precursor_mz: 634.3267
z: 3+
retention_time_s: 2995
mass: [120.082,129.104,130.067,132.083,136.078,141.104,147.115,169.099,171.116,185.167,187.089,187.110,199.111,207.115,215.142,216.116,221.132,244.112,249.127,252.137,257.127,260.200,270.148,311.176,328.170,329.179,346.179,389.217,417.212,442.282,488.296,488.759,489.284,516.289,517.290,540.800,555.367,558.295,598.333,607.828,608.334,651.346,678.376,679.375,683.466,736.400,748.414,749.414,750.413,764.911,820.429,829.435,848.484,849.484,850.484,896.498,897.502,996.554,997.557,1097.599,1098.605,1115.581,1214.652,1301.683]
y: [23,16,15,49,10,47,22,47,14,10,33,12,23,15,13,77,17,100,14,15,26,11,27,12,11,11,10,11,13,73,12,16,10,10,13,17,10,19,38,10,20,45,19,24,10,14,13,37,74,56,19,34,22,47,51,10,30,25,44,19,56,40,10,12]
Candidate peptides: {"GWEGGISVSDDDKIPGLR": "99%"}
Mods: none; Elemental formula: C82H129N23O29; Monoisotopic mass: 1899.9327 Da; Mass error: +13.5 ppm; Bonds covered: 9 of 17; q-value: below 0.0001; Measured neutral mass: 1899.958 Da; Residues the ladder does not order: G1-W2, G5-I6, S9-D12, P15-R18
Interpreted peaks: {"a2": 216.116, "b2": 244.112, "y4": 442.282, "y5": 555.367, "y10(2+)": 558.295, "y11(2+)": 607.828, "y12(2+)": 651.346, "y6": 683.466, "y14(2+)": 736.400, "y15(2+)": 764.911, "y16-18(2+)": 820.429, "y16(2+)": 829.435, "y8-17": 896.498, "y10": 1115.581, "y11": 1214.652, "y12": 1301.683}

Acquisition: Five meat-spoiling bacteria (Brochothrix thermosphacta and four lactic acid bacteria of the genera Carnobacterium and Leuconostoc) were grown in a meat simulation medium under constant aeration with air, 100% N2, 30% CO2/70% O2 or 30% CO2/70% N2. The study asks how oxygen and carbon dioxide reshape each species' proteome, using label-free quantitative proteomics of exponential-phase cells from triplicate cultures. Sample conditions: material: bacterial cells; medium: meat simulation medium; time: exponential growth phase. Digestion protease: trypsin. For these measurements the instrument was Q Exactive HF-X and fragmentation was done by HCD.